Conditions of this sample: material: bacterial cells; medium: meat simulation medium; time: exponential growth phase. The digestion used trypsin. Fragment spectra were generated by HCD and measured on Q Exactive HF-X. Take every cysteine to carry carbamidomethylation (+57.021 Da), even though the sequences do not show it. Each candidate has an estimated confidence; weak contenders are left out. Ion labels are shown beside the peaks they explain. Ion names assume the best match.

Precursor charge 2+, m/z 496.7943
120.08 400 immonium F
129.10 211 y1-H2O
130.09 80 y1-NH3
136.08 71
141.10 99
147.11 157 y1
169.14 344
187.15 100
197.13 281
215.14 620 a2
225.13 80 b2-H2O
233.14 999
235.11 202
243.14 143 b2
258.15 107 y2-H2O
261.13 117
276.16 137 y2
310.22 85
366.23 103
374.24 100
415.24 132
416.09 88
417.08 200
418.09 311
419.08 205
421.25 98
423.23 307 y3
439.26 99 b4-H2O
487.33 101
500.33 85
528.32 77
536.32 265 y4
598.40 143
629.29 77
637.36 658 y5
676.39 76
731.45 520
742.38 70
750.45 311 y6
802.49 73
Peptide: ELITLFEK
Probability: 99%
Modifications: none
Formula: C47H77N9O14
Precursor error: +15.1 ppm
Matched intensity: 43%
Bond coverage: 6 of 7
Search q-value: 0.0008
Taxon: Carnobacterium maltaromaticum
Observed mass: 991.574 Da
Residues the ladder does not order: E1-L2